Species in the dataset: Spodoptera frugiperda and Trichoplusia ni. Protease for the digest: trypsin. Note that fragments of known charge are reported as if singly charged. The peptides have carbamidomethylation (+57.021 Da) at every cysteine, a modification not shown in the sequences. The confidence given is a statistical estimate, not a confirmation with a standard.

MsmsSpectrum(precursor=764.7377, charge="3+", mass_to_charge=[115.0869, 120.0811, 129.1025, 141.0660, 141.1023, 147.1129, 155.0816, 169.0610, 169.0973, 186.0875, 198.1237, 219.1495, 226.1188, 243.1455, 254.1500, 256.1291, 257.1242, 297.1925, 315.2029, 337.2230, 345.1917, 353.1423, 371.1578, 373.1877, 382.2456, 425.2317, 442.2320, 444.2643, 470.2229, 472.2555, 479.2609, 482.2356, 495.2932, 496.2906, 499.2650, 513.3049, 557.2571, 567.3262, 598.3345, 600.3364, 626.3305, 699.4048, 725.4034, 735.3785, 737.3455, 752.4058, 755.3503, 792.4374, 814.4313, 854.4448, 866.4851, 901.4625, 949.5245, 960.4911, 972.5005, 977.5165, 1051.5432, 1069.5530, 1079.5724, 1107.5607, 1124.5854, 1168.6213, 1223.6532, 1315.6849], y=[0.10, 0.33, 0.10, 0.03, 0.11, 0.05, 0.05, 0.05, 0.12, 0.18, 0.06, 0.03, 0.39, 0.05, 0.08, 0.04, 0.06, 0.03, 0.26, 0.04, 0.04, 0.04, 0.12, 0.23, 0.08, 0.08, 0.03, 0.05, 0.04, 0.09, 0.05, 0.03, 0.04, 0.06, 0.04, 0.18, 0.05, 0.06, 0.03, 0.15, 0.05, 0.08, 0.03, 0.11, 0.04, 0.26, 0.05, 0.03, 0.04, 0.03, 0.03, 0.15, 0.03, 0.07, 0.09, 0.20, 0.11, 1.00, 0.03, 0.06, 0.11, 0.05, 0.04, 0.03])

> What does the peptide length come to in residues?
It contains 23 residues.

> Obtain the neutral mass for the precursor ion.
The value is 2291.191 Da, the product of (m/z − 1.00728) and 3.

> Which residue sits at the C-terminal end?
Lysine (K)

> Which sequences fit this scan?
1. ANANKPGVPQFVPASDVSPTPAK (prob. 0.99)

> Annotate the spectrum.
147.1129 y1 | 315.2029 y3 | 513.3049 y5 | 600.3364 y6 | 699.4048 y7 | 814.4313 y8 | 901.4625 y9 | 972.5005 y10 | 1069.5530 y11 | 1168.6213 y12 | 1315.6849 y13 | 186.0875 b2 | 257.1242 b3 | 499.2650 b5 | 752.4058 b8 | 425.2317 b9++ | 977.5165 b10 | 1124.5854 b11 | 1223.6532 b12 | 129.1025 y1-H2O | 297.1925 y3-H2O | 495.2932 y5-H2O | 442.2320 y9-H2O++ | 1051.5432 y11-H2O | 169.0610 b2-NH3 | 482.2356 b5-NH3 | 735.3785 b8-NH3 | 960.4911 b10-NH3 | 1107.5607 b11-NH3 | 949.5245 a10 | 141.1023 internal-PA-CO | 155.0816 internal-PG | 169.0973 internal-PA | 198.1237 internal-PQ-CO | 226.1188 internal-PQ | 243.1455 internal-NK | 254.1500 internal-PGV | 256.1291 internal-PAS | 371.1578 internal-PASD | 373.1877 internal-PQF | 382.2456 internal-KPGV | 470.2229 internal-PASDV | 472.2555 internal-VPQF | 479.2609 internal-PGVPQ | 557.2571 internal-PASDVS | 626.3305 internal-PGVPQF | 120.0811 imm. F

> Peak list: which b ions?
b2, b3, b5, b8, b9, b10, b11 and b12.

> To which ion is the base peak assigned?
The ion y11 gives the peak at m/z 1069.5530; it corresponds to the last 11 residues (PASDVSPTPAK), charge 1+.

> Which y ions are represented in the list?
y1, y3, y5, y6, y7, y8, y9, y10, y11, y12 and y13.